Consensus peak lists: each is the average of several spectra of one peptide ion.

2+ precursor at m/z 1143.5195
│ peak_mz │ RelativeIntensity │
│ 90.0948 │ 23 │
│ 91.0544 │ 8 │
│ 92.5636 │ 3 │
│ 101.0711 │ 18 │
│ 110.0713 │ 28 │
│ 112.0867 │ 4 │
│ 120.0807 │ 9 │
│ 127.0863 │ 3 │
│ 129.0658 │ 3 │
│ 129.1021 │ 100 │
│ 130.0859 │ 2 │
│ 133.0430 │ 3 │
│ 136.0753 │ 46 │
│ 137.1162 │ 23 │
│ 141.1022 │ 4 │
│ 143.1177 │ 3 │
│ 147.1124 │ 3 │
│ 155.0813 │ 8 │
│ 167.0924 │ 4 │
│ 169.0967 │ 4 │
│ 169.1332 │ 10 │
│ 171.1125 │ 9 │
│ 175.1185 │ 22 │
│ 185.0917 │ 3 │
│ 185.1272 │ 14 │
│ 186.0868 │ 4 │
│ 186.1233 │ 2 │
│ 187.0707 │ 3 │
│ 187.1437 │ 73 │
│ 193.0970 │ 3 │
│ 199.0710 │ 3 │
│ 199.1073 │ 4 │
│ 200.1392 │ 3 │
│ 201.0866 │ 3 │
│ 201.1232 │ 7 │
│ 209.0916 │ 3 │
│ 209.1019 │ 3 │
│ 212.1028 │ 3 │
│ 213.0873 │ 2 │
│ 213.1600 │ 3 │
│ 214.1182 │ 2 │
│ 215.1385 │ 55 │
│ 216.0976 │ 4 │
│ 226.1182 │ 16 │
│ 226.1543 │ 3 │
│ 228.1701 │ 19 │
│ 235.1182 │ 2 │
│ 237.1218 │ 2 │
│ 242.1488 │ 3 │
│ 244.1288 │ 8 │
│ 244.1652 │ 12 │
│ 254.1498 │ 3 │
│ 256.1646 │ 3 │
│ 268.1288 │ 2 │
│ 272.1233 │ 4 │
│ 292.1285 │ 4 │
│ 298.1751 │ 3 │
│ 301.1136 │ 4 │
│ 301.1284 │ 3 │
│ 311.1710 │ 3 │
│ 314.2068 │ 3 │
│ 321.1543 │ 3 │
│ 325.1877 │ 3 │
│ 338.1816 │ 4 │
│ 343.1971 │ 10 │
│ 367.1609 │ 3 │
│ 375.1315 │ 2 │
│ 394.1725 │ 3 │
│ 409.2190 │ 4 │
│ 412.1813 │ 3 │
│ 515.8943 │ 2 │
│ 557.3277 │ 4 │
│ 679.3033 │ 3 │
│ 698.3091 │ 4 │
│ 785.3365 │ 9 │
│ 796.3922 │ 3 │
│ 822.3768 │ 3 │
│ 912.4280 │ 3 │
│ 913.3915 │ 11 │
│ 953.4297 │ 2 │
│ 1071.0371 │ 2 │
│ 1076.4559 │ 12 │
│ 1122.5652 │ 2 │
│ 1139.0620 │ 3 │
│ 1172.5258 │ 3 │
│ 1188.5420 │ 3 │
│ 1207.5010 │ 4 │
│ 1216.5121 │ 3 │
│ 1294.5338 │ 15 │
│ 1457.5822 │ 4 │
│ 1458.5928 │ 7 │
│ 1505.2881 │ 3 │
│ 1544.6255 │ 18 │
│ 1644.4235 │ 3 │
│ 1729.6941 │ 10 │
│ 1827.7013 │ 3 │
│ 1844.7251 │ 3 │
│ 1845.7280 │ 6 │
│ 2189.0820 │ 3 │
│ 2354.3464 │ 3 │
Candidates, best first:
  TLVKDGQSYSMYQSCWAYR [0.99]
PTMs: none; Chemical formula: C101H148N26O31S2; Protein: Mating pair stabilization protein TraN (traN, P24082); Position in protein: 320-338; Protein's organism: Escherichia coli; Order not shown by the fragments: T1-L2, G6-Q7, C15-W16
Interpreted peaks: 101.0711 immonium Q, 112.0867 immonium R-NH3, 136.0753 immonium Y, 175.1185 y1+, 187.1437 a2+, 215.1385 b2+, 301.1136 int DGQ, 314.2068 b3+, 321.1543 y2-NH3+, 338.1816 y2+, 343.1971 int VKD, 409.2190 y3+, 557.3277 b5+, 698.3091 y5+, 785.3365 y6+, 913.3915 y7+, 1076.4559 y8+, 1207.5010 y9+, 1294.5338 y10+, 1457.5822 y11+, 1458.5928 y11+ isotope, 1544.6255 y12+, 1729.6941 y14+, 1827.7013 y15-NH3+, 1844.7251 y15+, 1845.7280 y15+ isotope

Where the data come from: Sample source (organism): Escherichia coli. Ion dissociation was performed by HCD.